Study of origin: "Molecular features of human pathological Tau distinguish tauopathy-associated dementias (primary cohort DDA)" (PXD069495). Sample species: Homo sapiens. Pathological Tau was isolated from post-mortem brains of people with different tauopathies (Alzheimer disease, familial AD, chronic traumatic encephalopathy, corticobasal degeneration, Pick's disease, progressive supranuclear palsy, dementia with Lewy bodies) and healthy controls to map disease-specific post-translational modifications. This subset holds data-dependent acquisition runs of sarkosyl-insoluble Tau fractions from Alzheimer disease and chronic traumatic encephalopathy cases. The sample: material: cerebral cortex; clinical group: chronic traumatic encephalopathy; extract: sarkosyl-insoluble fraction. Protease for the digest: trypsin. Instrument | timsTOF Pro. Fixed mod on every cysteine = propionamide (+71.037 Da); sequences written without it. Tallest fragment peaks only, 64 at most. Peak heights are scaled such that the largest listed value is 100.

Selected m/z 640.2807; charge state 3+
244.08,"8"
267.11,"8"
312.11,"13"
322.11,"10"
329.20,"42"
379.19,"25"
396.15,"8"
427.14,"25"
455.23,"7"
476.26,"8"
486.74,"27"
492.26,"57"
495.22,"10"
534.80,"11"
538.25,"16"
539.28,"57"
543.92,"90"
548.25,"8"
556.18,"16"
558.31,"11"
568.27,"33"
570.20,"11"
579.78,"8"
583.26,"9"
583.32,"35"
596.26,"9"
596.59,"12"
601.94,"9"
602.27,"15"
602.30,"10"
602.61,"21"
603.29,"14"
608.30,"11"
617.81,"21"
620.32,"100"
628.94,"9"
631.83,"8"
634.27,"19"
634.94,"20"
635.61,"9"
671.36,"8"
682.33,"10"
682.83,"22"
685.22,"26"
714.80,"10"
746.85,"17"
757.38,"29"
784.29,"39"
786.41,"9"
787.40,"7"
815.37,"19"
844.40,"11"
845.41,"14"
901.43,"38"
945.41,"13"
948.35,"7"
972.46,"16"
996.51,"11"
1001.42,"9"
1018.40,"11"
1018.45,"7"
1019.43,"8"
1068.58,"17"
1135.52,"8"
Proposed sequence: DCHEEVYAGSHQYPGR
Confidence in the match: very strong, 99%
Alternative assignments: n/a
Modifications: only the fixed ones | Chemical formula: C81H115N25O28S | Theoretical neutral mass: 1917.8064 Da | Precursor error: +7.2 ppm | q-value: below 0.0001 | Protein match: Golgi resident protein GCP60 (ACBD3, Q9H3P7) | Position in protein: 486-501 | Organism: Homo sapiens | Precursor neutral mass: 1917.820 Da | Order taken from the database: P14-R16
What each peak is:
312.11	internal CH
329.20	y3
379.19	y6²⁺
396.15	internal HEE
427.14	b3
486.74	y9²⁺
492.26	y4
495.22	internal HEEV
543.92	y14³⁺
556.18	b4
568.27	y10²⁺
570.20	internal CHEE
601.94	y15³⁺
603.29	y5-NH3
617.81	y11²⁺
620.32	y5
634.27	precursor-H2O³⁺
682.33	y12²⁺
685.22	b5
746.85	y13²⁺
757.38	y6
784.29	b6
815.37	y14²⁺
844.40	y7
901.43	y8
972.46	y9
1018.40	b8
1135.52	y10